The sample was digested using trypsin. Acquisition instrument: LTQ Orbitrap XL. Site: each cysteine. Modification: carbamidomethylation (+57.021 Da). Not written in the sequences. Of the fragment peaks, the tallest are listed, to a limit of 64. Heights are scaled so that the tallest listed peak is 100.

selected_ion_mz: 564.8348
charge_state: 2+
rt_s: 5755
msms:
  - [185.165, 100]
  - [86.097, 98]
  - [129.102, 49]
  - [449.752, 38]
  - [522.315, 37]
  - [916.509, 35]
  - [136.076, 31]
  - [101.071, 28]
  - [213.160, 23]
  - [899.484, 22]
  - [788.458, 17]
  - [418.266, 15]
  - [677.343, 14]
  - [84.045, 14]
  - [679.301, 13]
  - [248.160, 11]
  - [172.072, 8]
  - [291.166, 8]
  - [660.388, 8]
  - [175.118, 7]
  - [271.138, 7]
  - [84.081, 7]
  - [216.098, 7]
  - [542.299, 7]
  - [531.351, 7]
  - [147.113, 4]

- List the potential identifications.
  1) VIQQELGLTK	very strong

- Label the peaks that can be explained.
  84.05 is E-H2O immonium; 84.08 is K-NH3 immonium; 86.10 is L/I immonium; 101.07 is Q immonium; 129.10 is y1-H2O+; 147.11 is y1+; 185.17 is a2+; 213.16 is b2+; 248.16 is y2+; 418.27 is y4+; 449.75 is y8-H2O++; 531.35 is y5+; 660.39 is y6+; 788.46 is y7+; 899.48 is y8-NH3+; 916.51 is y8+

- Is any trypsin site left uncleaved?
  No site was missed.

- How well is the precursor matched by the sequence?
  We calculate m/z 564.8348, so the error is 0.0 ppm.

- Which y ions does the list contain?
  y1, y2, y4, y5, y6, y7 and y8.